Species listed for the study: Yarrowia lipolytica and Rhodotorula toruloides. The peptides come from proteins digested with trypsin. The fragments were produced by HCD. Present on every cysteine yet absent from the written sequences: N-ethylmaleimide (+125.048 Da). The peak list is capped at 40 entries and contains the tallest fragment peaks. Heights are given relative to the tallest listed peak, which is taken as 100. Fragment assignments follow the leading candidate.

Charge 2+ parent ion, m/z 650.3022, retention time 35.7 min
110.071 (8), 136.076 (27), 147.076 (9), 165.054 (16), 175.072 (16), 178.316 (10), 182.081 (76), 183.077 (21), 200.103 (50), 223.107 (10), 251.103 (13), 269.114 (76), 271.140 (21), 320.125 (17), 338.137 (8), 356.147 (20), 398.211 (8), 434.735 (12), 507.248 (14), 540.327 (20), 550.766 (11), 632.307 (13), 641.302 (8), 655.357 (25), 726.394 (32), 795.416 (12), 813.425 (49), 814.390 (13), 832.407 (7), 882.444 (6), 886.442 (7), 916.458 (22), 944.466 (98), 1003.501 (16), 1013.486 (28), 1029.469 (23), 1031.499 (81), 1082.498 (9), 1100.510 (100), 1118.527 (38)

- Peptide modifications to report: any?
  No, nothing to report.

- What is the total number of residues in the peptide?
  Residue count: 12.

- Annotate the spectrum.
  136.08	imm Y
147.08	int(SS-CO)
175.07	int(SS)
182.08	y1+
183.08	b2-NH3+
200.10	b2+
251.10	y2-H2O+
269.11	y2+
271.14	b3+
338.14	y3-H2O+
356.15	y3+
398.21	b8-H2O++
507.25	b10-H2O++
540.33	b5+
641.30	parent-H2O++
655.36	b6+
726.39	b7+
795.42	b8-H2O+
813.43	b8+
944.47	b9+
1003.50	a10+
1013.49	b10-H2O+
1029.47	y9+
1031.50	b10+
1082.50	y10-H2O+
1100.51	y10+
1118.53	b11+

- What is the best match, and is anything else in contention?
  AQALRDASMSSY
Chance of being right: 99%
Other candidates: none found